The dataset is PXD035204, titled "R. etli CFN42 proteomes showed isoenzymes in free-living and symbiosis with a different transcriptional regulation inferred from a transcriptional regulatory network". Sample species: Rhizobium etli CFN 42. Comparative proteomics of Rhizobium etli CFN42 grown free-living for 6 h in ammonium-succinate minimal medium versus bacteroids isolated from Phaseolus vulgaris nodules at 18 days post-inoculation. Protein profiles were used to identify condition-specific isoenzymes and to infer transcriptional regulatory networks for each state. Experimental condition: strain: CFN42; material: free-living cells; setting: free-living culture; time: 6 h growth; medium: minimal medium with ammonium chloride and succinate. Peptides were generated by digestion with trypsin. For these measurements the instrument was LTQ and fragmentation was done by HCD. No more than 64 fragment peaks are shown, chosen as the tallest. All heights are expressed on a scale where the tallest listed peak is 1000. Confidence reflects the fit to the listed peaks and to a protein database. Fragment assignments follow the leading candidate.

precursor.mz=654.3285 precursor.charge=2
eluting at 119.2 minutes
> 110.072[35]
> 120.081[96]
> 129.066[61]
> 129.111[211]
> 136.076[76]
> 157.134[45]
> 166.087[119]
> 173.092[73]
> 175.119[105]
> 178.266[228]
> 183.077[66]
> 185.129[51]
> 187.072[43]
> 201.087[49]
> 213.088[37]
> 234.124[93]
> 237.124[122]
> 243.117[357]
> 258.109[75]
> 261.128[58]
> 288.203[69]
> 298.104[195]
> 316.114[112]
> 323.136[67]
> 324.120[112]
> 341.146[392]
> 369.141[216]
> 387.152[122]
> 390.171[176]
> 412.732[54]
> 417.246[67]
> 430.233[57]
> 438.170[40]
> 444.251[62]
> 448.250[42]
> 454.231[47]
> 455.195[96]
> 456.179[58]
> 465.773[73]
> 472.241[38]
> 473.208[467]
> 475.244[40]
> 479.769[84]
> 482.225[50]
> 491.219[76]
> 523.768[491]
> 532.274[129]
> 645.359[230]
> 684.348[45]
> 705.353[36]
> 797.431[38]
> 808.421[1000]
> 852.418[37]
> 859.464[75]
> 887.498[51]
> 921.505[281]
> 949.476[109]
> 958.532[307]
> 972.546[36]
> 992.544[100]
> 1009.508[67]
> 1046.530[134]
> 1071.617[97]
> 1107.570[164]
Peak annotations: y6 (808.421), y7 (921.505), y5 (645.359), b4-H2O (369.141), b3-H2O (298.104), y9 (1107.570), y4 (532.274), b4 (387.152), b3 (316.114), y1 (175.119), y8 (992.544), immonium Y (136.076), internal ADA (258.109), a2 (173.092), y2 (288.203), y3 (417.246), b2-H2O (183.077), b5-H2O (482.225), b2 (201.087)
Putative peptide: EADAIYLDEIR
Assignment confidence: 0.99
Other candidates: n/a
PTMs: none | Calculated monoisotopic mass: 1306.6405 Da | Precursor mass error: +1.5 ppm | Backbone bonds with an ion: 9 of 10 | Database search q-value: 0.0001 | From protein: GMP synthase [glutamine-hydrolyzing] (guaA, Q2KDG7) | Protein's organism: Rhizobium etli